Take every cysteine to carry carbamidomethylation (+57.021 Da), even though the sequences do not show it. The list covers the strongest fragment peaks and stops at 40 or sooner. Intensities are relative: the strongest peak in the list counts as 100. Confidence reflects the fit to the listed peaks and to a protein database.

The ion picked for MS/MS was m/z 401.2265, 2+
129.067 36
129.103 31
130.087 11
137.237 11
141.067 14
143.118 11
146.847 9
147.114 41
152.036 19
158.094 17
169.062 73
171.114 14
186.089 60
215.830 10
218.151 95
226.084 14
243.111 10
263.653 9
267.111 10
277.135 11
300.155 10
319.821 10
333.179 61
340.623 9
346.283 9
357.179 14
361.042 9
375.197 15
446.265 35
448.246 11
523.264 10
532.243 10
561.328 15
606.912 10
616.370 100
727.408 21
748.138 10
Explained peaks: 147.114 y1 | 218.151 y2 | 333.179 y3 | 446.265 y4 | 616.370 y6 | 186.089 b2 | 243.111 b3 | 129.103 y1-H2O | 130.087 y1-NH3 | 727.408 y7-NH3 | 169.062 b2-NH3 | 226.084 b3-NH3 | 158.094 a2 | 143.118 GL-CO internal | 171.114 GL internal | 300.155 IDA internal
Hits: {"GQGLIDAK": "99%"}
Modifications: none
Error: -1.0 ppm
Intensity explained: 70%
Cleavages seen: 6 of 7
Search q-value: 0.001
From protein: Spectrin beta chain, non-erythrocytic 1 isoform X1 (LOC113507246, A0A7E5WZP3)
Protein's organism: Trichoplusia ni
Measured neutral mass: 800.438 Da
Order not shown by the fragments: G1-Q2

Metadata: Species: Trichoplusia ni. Proteins were cut into peptides with trypsin. Spectra were acquired by HCD fragmentation; the instrument was Orbitrap Exploris 480.